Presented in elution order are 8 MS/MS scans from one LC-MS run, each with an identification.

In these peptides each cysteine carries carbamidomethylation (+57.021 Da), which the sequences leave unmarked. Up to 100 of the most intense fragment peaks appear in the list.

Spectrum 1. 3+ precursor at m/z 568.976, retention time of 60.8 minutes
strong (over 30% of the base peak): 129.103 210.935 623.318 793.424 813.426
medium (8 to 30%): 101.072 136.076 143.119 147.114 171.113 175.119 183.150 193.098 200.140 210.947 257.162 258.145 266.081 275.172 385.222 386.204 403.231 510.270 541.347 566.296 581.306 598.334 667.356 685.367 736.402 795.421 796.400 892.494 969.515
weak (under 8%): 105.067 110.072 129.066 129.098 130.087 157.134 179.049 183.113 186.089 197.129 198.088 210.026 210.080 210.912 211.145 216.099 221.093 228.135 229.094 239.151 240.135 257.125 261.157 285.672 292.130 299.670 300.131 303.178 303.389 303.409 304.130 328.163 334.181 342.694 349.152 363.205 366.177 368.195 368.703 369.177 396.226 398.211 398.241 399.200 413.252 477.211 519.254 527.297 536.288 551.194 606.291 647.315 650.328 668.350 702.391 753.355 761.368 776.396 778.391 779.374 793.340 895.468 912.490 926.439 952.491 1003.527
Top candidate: AKVNNASQVGLGYQQK
ID confidence: 99%
Runners-up: n/a
Protein: Voltage-dependent anion-selective channel (porin, Q94920)
Precursor neutral mass: 1703.906 Da
Explained peaks:
m/z 101.072: imm(Q)
m/z 129.103: y1-H2O
m/z 130.087: y1-NH3
m/z 136.076: imm(Y)
m/z 143.119: int(GL-CO)
m/z 147.114: y1
m/z 171.113: int(GL)
m/z 183.113: b2-NH3
m/z 186.089: int(NA)
m/z 193.098: int(GY-CO)
m/z 198.088: int(SQ-H2O)
m/z 200.140: b2
m/z 216.099: int(SQ)
m/z 221.093: int(GY)
m/z 228.135: int(QV)
m/z 229.094: int(NN)
m/z 257.125: int(QQ)
m/z 257.162: y2-H2O
m/z 258.145: y2-NH3
m/z 275.172: y2
m/z 292.130: int(YQ)
m/z 299.670: b6^2
m/z 300.131: int(NNA)
m/z 328.163: int(VNN)
m/z 334.181: b7-H2O^2
m/z 349.152: int(GYQ)
m/z 368.703: y6^2
m/z 385.222: y3-H2O
m/z 386.204: y3-NH3
m/z 396.226: b4-NH3
m/z 398.211: b8-H2O^2
m/z 398.241: int(QVGL)
m/z 399.200: int(VNNA)
m/z 403.231: y3
m/z 413.252: b4
m/z 477.211: int(GYQQ)
m/z 510.270: b5-NH3
m/z 527.297: b5
m/z 566.296: y4
m/z 581.306: b6-NH3
m/z 598.334: b6
m/z 606.291: y5-NH3
m/z 623.318: y5
m/z 667.356: b7-H2O
m/z 685.367: b7
m/z 736.402: y6
m/z 776.396: y7-NH3
m/z 793.424: y7
m/z 795.421: b8-H2O
m/z 796.400: b8-NH3
m/z 813.426: b8
m/z 892.494: y8
m/z 895.468: b9-NH3
m/z 912.490: b9
m/z 952.491: b10-NH3
m/z 969.515: b10
m/z 1003.527: y9-NH3

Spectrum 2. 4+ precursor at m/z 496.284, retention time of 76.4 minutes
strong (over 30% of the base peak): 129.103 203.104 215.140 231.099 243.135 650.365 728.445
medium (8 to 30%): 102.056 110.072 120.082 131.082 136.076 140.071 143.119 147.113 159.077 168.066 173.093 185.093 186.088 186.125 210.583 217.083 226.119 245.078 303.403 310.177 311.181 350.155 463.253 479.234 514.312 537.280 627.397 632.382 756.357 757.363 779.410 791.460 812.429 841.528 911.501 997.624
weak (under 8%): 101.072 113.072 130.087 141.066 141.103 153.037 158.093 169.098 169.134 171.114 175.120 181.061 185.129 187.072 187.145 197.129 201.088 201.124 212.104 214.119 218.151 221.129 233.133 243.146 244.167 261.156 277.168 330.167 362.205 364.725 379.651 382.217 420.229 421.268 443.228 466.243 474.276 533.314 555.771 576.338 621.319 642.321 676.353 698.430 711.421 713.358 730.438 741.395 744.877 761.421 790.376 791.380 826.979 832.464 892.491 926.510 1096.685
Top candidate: TEVAGEGKNVGVITLNRPK
ID confidence: 99%
Runners-up: n/a
Protein: Probable enoyl-CoA hydratase, mitochondrial (Echs1, Q7JR58)
Precursor neutral mass: 1981.107 Da
Explained peaks:
m/z 102.056: imm(E)
m/z 129.103: y1-H2O
m/z 130.087: y1-NH3
m/z 147.113: y1
m/z 203.104: a2
m/z 231.099: b2
m/z 244.167: y2
m/z 330.167: b3
m/z 364.725: y6^2
m/z 421.268: y7^2
m/z 514.312: y4
m/z 627.397: y5
m/z 698.430: y13^2
m/z 711.421: y6-NH3
m/z 728.445: y6
m/z 791.460: y15^2
m/z 826.979: y16^2
m/z 841.528: y7
m/z 997.624: y9
m/z 1096.685: y10

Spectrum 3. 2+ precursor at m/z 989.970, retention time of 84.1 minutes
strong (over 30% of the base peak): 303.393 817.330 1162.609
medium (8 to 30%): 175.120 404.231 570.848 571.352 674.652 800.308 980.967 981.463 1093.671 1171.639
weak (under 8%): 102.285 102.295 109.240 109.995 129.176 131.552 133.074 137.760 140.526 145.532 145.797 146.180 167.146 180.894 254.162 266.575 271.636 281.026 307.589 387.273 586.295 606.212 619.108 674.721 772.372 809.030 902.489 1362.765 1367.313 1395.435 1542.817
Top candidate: RPSSNCDPYAVCNAIVR
ID confidence: 90%
Runners-up: n/a
Protein: Glutamine synthetase 1, mitochondrial (Gs1, P20477)
Precursor neutral mass: 1977.925 Da
Explained peaks:
m/z 175.120: y1
m/z 254.162: b2
m/z 387.273: y3
m/z 800.308: b7-NH3
m/z 817.330: b7
m/z 902.489: y8
m/z 980.967: precursor-H2O^2
m/z 981.463: precursor-NH3^2
m/z 1162.609: y10

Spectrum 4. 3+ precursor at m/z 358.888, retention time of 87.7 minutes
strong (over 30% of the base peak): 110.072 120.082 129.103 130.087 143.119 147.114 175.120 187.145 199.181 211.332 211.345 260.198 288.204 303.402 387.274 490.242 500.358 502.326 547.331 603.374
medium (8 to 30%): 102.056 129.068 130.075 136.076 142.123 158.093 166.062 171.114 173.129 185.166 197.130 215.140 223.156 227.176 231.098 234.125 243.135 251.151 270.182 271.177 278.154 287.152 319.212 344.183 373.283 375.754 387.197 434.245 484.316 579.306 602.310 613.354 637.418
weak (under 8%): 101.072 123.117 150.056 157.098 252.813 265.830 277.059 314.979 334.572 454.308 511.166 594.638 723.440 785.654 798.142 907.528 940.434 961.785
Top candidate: KETITELLK
ID confidence: 85%
Runners-up: n/a
Protein: Black match, isoform H (bma, A0A6M3Q8Y2)
Precursor neutral mass: 1073.642 Da
Explained peaks:
m/z 102.056: imm(E)
m/z 129.103: y1-H2O
m/z 130.087: y1-NH3
m/z 147.114: y1
m/z 187.145: y3^2
m/z 260.198: y2
m/z 344.183: int(ETI)
m/z 373.283: y3
m/z 484.316: y4-H2O
m/z 502.326: y4
m/z 603.374: y5

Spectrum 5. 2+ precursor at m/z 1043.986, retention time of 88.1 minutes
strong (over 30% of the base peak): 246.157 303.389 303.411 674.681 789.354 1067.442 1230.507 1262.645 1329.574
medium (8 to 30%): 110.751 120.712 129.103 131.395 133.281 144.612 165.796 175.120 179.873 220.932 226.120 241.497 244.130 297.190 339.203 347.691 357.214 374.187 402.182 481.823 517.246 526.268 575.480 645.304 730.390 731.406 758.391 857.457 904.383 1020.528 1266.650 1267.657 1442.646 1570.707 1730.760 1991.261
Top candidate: DKLCGAIVYYDGQQDDAR
ID confidence: 99%
Runners-up: n/a
Protein: Glycerol-3-phosphate dehydrogenase (Gpo1, Q7K569)
Precursor neutral mass: 2085.957 Da
Explained peaks:
m/z 175.120: y1
m/z 226.120: b2-H2O
m/z 244.130: b2
m/z 246.157: y2
m/z 339.203: b3-H2O
m/z 357.214: b3
m/z 402.182: int(LCGA)
m/z 517.246: b4
m/z 645.304: b6
m/z 730.390: a7
m/z 758.391: b7
m/z 789.354: y7
m/z 857.457: b8
m/z 904.383: y8
m/z 1020.528: b9
m/z 1067.442: y9
m/z 1230.507: y10
m/z 1329.574: y11
m/z 1570.707: y14
m/z 1730.760: y15

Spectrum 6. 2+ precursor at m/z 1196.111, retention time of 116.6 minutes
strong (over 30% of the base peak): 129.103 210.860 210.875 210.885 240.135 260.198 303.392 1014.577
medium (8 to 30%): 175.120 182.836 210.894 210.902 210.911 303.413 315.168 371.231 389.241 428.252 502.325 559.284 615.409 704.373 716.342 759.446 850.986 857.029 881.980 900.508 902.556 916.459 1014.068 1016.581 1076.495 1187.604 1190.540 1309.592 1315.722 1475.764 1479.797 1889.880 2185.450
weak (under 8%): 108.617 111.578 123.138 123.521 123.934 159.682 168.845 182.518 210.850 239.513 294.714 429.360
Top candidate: KGELGCASICNGGGGASSILIEKL
ID confidence: 90%
Runners-up: n/a
Protein: Acetyl-CoA acetyltransferase 1, isoform A (Acat1, Q9W3N9)
Precursor neutral mass: 2390.207 Da
Explained peaks:
m/z 260.198: y2
m/z 315.168: b3
m/z 371.231: y3-H2O
m/z 389.241: y3
m/z 428.252: b4
m/z 502.325: y4
m/z 615.409: y5
m/z 716.342: b7
m/z 902.556: y8
m/z 916.459: b9
m/z 1076.495: b10
m/z 1187.604: precursor-NH3^2
m/z 1190.540: b11
m/z 1315.722: y14
m/z 1475.764: y15
m/z 1889.880: b20

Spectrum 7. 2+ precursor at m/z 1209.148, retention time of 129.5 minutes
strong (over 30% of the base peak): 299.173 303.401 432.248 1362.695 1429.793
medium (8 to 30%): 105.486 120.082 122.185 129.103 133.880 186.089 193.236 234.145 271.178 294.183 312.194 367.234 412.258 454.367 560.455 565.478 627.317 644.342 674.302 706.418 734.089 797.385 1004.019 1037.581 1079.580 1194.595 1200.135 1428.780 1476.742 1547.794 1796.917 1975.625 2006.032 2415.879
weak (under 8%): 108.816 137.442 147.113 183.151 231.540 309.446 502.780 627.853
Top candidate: QGLLPLTFANPADYDKIQPTSK
ID confidence: 99%
Runners-up: n/a
Protein: Aconitate hydratase, mitochondrial (mAcon1, Q9VIE8)
Precursor neutral mass: 2416.281 Da
Explained peaks:
m/z 120.082: imm(F)
m/z 129.103: y1-H2O
m/z 147.113: y1
m/z 186.089: b2
m/z 234.145: y2
m/z 271.178: a3
m/z 294.183: int(PLT-H2O)
m/z 299.173: b3
m/z 312.194: int(PLT)
m/z 412.258: b4
m/z 432.248: y4
m/z 644.342: int(PLTFAN)
m/z 706.418: b7-NH3
m/z 1037.581: b10-H2O
m/z 1079.580: y9
m/z 1200.135: precursor-H2O^2
m/z 1362.695: y12
m/z 1476.742: y13
m/z 2006.032: y18

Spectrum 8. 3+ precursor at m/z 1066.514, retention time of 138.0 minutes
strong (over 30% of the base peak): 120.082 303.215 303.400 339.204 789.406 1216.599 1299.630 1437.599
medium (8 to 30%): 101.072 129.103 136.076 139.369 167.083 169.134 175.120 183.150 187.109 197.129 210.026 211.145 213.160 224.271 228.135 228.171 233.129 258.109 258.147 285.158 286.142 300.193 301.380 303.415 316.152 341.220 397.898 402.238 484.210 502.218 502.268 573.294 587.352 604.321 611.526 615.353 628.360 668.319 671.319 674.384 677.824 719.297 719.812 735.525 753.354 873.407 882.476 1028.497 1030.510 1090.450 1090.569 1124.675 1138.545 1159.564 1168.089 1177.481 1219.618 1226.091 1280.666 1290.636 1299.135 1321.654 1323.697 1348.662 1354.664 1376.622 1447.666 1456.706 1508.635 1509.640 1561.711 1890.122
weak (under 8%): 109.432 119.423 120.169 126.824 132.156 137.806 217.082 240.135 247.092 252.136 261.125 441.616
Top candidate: DGISEVFDKFGGTVLANACGPCIGQWDRK
ID confidence: 99%
Runners-up: n/a
Protein: Aconitate hydratase, mitochondrial (mAcon1, Q9VIE8)
Precursor neutral mass: 3196.520 Da
Explained peaks:
m/z 101.072: imm(Q)
m/z 120.082: imm(F)
m/z 129.103: y1-H2O
m/z 258.147: a3
m/z 286.142: b3
m/z 303.215: y2
m/z 316.152: int(SEV)
m/z 484.210: b5-H2O
m/z 502.218: b5
m/z 604.321: y4
m/z 668.319: b13-H2O^2
m/z 789.406: y6
m/z 873.407: y15^2
m/z 1030.510: y19^2
m/z 1138.545: b10
m/z 1159.564: y9
m/z 1168.089: y21^2
m/z 1216.599: y10
m/z 1290.636: y23-NH3^2
m/z 1299.135: y23^2
m/z 1299.630: y23^2 M+1
m/z 1348.662: y24^2
m/z 1376.622: y11
m/z 1447.666: y12
m/z 1456.706: y26^2
m/z 1561.711: y13

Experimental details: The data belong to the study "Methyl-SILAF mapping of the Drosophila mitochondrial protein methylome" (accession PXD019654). Sample organism: Drosophila melanogaster. Enzymatic digestion was performed using trypsin. The fragmentation method was HCD.